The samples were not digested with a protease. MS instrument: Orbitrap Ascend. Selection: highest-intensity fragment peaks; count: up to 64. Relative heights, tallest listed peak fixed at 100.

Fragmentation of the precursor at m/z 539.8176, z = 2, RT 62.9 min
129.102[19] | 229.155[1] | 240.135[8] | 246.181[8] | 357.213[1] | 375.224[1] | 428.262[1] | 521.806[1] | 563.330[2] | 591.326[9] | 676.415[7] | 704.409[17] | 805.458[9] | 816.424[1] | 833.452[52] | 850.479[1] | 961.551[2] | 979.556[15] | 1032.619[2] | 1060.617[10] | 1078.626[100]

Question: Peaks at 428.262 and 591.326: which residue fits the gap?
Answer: The gap equals 163.064 and corresponds to tyrosine (Y), which has a residue mass of 163.063.

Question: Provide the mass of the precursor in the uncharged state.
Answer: 1077.621 Da, where the mass equals 2 times (m/z − 1.00728).

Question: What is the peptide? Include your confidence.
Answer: RLASYLEKV, probability 99%

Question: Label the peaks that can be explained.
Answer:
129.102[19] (?) | 229.155[1] (y2-NH3) | 240.135[8] (?) | 246.181[8] (y2) | 357.213[1] (y3-H2O) | 375.224[1] (y3) | 428.262[1] (b4) | 521.806[1] (?) | 563.330[2] (a5) | 591.326[9] (b5) | 676.415[7] (a6) | 704.409[17] (b6) | 805.458[9] (a7) | 816.424[1] (b7-NH3) | 833.452[52] (b7) | 850.479[1] (?) | 961.551[2] (b8) | 979.556[15] (?) | 1032.619[2] (?) | 1060.617[10] (?) | 1078.626[100] (parent)

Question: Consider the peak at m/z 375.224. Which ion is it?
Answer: m/z 375.224 corresponds to y3, i.e. the last 3 residues (EKV), charge 1+.